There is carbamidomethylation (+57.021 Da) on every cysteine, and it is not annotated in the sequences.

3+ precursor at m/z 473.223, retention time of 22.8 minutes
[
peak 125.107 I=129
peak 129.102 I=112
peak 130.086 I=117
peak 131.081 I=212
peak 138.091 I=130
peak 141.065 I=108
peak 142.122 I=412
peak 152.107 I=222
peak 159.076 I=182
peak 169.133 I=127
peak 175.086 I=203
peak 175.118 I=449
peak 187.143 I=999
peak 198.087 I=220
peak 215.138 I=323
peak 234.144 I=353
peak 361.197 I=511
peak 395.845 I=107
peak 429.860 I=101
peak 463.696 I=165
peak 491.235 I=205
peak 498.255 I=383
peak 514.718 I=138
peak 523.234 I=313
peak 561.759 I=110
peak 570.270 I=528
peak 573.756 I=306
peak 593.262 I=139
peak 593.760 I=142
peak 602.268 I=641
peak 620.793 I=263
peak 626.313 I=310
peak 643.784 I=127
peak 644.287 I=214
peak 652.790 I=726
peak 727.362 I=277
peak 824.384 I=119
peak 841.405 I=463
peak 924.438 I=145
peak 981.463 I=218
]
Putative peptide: LTGTGM(+15.99)NTQHWR
Probability correct: 99%
Mods: oxidation on M6 | Elemental formula: C59H92N20O19S | Calculated monoisotopic mass: 1416.6568 Da | Backbone bonds with an ion: 10 of 11 | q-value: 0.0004 | Source protein: Nitroreductase-like protein (NVIE_006360, A0A060HMN9) | Residues: 35-46 | Organism: Nitrososphaera viennensis | Stretches of unproven order: G5-M6
Fragment matches:
[
peak 125.107 I=129 "?"
peak 129.102 I=112 "?"
peak 130.086 I=117 "?"
peak 131.081 I=212 "internal TG-CO"
peak 138.091 I=130 "?"
peak 141.065 I=108 "internal TG-H2O"
peak 142.122 I=412 "?"
peak 152.107 I=222 "?"
peak 159.076 I=182 "internal TG"
peak 169.133 I=127 "?"
peak 175.086 I=203 "?"
peak 175.118 I=449 "y1"
peak 187.143 I=999 "a2"
peak 198.087 I=220 "?"
peak 215.138 I=323 "b2"
peak 234.144 I=353 "?"
peak 361.197 I=511 "y2"
peak 395.845 I=107 "?"
peak 429.860 I=101 "?"
peak 463.696 I=165 "?"
peak 491.235 I=205 "y8-CH4SO++"
peak 498.255 I=383 "y3"
peak 514.718 I=138 "y8-NH3++"
peak 523.234 I=313 "y8++"
peak 561.759 I=110 "?"
peak 570.270 I=528 "y10-CH4SO++"
peak 573.756 I=306 "y9++"
peak 593.262 I=139 "y10-H2O++"
peak 593.760 I=142 "y10-H2O++ iso1"
peak 602.268 I=641 "y10++"
peak 620.793 I=263 "y11-CH4SO++"
peak 626.313 I=310 "y4"
peak 643.784 I=127 "y11-H2O++"
peak 644.287 I=214 "?"
peak 652.790 I=726 "y11++"
peak 727.362 I=277 "y5"
peak 824.384 I=119 "y6-NH3"
peak 841.405 I=463 "y6"
peak 924.438 I=145 "y7-CH4SO"
peak 981.463 I=218 "y8-CH4SO"
]

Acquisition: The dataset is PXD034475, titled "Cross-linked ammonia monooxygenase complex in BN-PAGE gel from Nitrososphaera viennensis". Organism of origin: Nitrososphaera viennensis EN76. The study investigates the subunit composition and structure of the archaeal ammonia monooxygenase (AMO) complex. This dataset holds the in-gel DSSO cross-linking of the AMO band cut from a blue-native PAGE gel of Nitrososphaera viennensis membrane extracts, one sample measured with and without FAIMS at several compensation voltages. Sample conditions: strain: EN76; material: membrane protein complex (ammonia monooxygenase band); treatment: DSSO cross-linking; medium: freshwater medium with ammonium chloride and pyruvate, continuous culture; extract: DDM membrane extract, BN-PAGE band 7. Peptides were generated by digestion with trypsin. MS/MS on Q Exactive HF, fragmentation by HCD.